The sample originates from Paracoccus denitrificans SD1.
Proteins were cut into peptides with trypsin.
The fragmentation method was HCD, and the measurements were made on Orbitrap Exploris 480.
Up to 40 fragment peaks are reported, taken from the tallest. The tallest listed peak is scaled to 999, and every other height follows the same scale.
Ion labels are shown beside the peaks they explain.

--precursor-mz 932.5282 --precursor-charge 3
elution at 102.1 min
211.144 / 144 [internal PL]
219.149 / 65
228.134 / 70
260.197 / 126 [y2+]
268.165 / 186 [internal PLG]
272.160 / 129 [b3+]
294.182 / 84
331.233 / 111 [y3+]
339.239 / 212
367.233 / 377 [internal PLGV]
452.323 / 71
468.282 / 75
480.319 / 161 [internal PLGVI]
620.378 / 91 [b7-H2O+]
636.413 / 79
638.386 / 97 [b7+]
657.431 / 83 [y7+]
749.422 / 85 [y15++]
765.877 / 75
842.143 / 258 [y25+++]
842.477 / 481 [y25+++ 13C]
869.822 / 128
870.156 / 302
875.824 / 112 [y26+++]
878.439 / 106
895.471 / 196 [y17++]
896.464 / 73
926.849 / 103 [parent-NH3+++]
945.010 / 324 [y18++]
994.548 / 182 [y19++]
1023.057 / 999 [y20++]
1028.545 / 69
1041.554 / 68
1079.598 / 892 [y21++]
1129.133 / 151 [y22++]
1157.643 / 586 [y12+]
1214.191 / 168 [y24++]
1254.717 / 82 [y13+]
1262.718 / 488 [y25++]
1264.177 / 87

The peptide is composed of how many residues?
28 residues in total.

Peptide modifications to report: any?
No, nothing to report.

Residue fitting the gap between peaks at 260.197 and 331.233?
Subtraction gives 71.036, which matches the residue mass of alanine (A) (71.037).

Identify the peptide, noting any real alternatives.
VATPLGVIGVVYESRPNVTADAAALALK
Match probability: 0.99